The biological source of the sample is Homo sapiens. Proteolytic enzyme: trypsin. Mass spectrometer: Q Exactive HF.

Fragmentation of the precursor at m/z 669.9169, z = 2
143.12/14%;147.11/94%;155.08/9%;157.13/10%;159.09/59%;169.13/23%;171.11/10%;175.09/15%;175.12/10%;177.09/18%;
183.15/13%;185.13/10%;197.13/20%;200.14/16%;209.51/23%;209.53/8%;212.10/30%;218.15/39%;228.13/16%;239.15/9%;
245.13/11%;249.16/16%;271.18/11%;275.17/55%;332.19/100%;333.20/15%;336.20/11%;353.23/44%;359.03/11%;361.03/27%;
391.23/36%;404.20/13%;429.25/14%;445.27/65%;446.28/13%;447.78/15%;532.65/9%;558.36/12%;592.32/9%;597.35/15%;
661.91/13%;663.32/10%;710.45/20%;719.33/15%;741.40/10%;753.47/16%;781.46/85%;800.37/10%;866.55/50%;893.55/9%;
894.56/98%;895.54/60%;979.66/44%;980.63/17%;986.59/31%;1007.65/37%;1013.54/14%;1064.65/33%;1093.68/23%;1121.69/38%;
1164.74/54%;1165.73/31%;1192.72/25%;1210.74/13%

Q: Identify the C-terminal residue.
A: Lysine [K].

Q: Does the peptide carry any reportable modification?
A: None to report.

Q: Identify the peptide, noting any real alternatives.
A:
- PVRPFLAILGGAK: 99%

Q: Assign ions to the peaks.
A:
147.11: y1 +K
218.15: y2 +A
275.17: y3 +G
332.19: y4 +G
445.27: y5 +L
558.36: y6 +I
986.59: y10
197.13: b2 +PV
353.23: b3 +R
597.35: b5 +PF
710.45: b6 +L
781.46: b7 +A
391.23: b7^2+
894.56: b8 +I
447.78: b8^2+
1007.65: b9 +L
1064.65: b10 +G
1121.69: b11 +G
1192.72: b12 +A
200.14: y2-H2O
336.20: b3-NH3
169.13: a2
1093.68: a11
143.12: int. LG-CO
157.13: int. LA-CO
171.11: int. LG
185.13: int. LA
228.13: int. LGG
245.13: int. PF
429.25: int. PFLA